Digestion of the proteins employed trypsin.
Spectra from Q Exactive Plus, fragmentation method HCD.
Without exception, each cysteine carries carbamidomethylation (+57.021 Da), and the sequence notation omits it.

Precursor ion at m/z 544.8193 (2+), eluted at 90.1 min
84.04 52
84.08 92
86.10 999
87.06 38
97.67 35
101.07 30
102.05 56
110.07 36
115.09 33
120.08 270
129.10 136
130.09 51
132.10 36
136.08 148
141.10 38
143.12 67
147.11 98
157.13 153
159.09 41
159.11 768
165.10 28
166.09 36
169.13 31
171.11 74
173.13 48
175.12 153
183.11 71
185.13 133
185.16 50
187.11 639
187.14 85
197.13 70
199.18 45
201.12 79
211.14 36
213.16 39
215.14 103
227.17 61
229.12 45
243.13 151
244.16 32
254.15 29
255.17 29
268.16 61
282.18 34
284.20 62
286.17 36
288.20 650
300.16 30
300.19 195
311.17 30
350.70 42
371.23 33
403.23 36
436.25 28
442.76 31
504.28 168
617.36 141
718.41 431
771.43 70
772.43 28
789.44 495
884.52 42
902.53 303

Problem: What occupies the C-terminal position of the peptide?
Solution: Arginine, written R.

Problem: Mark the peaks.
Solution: 175.12: y1, 288.20: y2, 403.23: y3, 504.28: y4, 617.36: y5, 718.41: y6, 789.44: y7, 902.53: y8, 187.11: b2, 300.19: b3, 371.23: b4, 350.70: y6-H2O^2, 771.43: y7-H2O, 884.52: y8-H2O, 442.76: y8-H2O^2, 282.18: b3-H2O, 159.11: a2, 157.13: internal-LA-CO, 185.13: internal-LA, 185.16: internal-VL-CO, 187.14: internal-TI-CO, 197.13: internal-TI-H2O, 201.12: internal-DI-CO, 213.16: internal-VL, 215.14: internal-TI, 229.12: internal-DI, 268.16: internal-LAT-H2O, 284.20: internal-VLA, 286.17: internal-LAT, 86.10: L/I immonium

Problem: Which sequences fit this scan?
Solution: SVLATITDIR [99%]

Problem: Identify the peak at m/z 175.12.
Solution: m/z 175.12: y1, the last residue (R), charge 1+.

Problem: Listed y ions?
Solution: y1, y2, y3, y4, y5, y6, y7 and y8.

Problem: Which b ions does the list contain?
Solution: b2, b3 and b4.